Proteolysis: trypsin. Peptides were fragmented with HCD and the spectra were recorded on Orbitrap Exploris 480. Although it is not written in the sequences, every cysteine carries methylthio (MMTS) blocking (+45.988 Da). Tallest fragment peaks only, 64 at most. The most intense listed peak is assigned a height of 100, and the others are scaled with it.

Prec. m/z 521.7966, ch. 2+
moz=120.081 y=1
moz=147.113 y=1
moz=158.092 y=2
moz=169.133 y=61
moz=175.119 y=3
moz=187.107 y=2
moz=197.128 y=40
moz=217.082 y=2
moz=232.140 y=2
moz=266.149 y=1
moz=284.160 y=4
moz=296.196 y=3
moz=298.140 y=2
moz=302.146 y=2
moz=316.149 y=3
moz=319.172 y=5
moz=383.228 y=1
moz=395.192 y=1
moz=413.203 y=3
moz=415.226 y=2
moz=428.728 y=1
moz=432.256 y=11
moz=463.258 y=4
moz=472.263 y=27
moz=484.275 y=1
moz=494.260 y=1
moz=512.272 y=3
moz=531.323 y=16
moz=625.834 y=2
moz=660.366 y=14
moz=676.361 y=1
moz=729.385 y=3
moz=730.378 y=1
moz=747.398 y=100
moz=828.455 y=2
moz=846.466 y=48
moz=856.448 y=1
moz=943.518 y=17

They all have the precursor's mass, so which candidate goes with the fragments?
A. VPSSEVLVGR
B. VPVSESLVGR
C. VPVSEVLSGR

Best fit: C
In terms of matched b and y ions, the counts are 7 for A, 12 for B and 14 for C.

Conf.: high
Fragment matches:
158.09 → y1-NH3
169.13 → a2
175.12 → y1
187.11 → int(VS)
197.13 → b2
217.08 → int(SE)
232.14 → y2
266.15 → int(PVS-H2O)
284.16 → int(PVS)
296.20 → b3
298.14 → int(VSE-H2O)
302.15 → y3-NH3
316.15 → int(VSE)
319.17 → y3
383.23 → b4
413.20 → int(PVSE)
415.23 → y4-NH3
432.26 → y4
463.26 → y9-H2O++
472.26 → y9++
484.28 → a5
494.26 → b5-H2O
512.27 → b5
531.32 → y5
660.37 → y6
729.39 → y7-H2O
730.38 → y7-NH3
747.40 → y7
828.46 → y8-H2O
846.47 → y8
943.52 → y9